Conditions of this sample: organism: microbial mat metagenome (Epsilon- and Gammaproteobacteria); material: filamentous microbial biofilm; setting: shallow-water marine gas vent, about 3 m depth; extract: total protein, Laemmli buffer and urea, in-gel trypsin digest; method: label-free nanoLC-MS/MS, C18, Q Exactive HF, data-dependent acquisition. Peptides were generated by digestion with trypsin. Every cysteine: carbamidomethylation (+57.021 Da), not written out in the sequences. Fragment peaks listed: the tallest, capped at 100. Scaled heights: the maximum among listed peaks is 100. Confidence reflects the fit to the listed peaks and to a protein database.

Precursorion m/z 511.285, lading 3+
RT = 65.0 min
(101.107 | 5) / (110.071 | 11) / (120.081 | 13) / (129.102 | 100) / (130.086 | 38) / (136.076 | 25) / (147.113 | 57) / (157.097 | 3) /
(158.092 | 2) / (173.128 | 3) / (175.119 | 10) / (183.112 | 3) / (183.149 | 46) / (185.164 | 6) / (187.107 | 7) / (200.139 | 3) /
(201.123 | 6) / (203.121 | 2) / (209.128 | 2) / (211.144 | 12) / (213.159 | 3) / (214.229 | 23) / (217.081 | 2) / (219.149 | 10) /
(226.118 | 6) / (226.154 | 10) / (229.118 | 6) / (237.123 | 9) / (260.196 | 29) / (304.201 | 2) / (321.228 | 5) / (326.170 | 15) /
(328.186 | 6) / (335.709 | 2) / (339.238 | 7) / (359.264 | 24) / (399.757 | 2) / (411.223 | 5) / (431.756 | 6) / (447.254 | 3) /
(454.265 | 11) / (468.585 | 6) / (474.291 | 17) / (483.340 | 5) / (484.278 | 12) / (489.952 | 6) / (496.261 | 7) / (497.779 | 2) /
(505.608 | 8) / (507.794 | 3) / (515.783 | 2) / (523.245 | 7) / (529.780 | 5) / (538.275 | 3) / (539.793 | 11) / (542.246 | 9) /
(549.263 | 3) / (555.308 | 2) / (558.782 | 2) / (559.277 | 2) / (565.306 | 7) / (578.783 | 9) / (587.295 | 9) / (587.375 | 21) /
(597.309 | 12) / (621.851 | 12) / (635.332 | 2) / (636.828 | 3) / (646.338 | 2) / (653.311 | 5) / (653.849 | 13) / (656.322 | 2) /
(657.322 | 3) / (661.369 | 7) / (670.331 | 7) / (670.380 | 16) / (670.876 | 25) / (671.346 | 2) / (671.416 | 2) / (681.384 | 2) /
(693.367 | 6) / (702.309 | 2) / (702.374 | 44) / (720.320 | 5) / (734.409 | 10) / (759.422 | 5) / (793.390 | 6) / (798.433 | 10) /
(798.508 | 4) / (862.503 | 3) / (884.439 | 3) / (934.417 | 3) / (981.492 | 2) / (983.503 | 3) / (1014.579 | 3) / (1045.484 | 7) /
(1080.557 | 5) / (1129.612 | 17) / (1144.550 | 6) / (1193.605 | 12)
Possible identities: {"KPIDTDKM[+15.9949]IDVLK": "99%"}
Modifications: oxidation on M8; Formula: C67H118N16O22S; Matched intensity: 73%; Bonds covered: 12 of 12; Order taken from the database: none
Fragment ions:
y1-H2O	129.102
y1	147.113
internal PI-CO	183.149
y12++	702.374
y1-NH3	130.086
y2	260.196
y12-CH4SO++ M+1	670.876
y3	359.264
y5	587.375
y10-CH4SO	1129.612
y4	474.291
y12-CH4SO++	670.380
internal PID	326.170
y11++	653.849
y10	1193.605
y11-CH4SO++	621.851
internal PI	211.144
y10++	597.309
y9++	539.793
b4	454.265
y6	734.409
b2	226.154
b7	798.433
b10++	587.295
internal PIDTD	542.246
b10-NH3++	578.783
precursor-NH3+++	505.608
y10-CH4SO++	565.306
b3	339.238
y7++	431.756
precursor-CH4SO+++	489.952
b12++	693.367
internal ID	229.118
y12+++	468.585
internal ID-CO	201.123
internal IDV	328.186
internal VL-CO	185.164
b6-NH3	653.311
b9++	529.780
b3-H2O	321.228
a1	101.107
y7-CH4SO	798.508
b11++	636.828
y9-CH4SO	1014.579
y7	862.503
internal VL	213.159
y9-CH4SO++	507.794
b5	555.308
y7-CH4SO++	399.757
internal DT	217.081
b2-NH3	209.128